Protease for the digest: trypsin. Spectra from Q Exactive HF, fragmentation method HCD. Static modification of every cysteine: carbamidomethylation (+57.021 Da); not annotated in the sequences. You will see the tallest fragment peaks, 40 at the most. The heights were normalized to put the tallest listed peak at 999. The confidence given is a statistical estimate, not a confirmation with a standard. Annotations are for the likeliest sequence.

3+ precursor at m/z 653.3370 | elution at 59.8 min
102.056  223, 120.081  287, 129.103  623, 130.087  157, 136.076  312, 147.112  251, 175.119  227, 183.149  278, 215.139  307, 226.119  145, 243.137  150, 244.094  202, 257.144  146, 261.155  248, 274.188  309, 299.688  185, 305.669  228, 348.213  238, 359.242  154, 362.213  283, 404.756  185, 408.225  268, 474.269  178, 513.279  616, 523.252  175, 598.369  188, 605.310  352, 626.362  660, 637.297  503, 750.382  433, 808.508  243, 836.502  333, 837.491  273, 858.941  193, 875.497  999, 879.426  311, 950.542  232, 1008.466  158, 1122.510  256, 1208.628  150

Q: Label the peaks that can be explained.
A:
102.056: imm E
120.081: imm F
129.103: y1-H2O
130.087: y1-NH3
147.112: y1
215.139: a2
243.137: b2
244.094: EN internal
257.144: b4^2
261.155: y2
362.213: b6^2
408.225: y3
513.279: b4
523.252: y4
598.369: a5
626.362: b5
637.297: y5
750.382: y6
808.508: a7
836.502: b7
879.426: y7
950.542: b8
1008.466: y8
1122.510: y9
1208.628: b10

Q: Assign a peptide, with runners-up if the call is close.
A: IENRIPINEEINDFNK
Certainty: 99%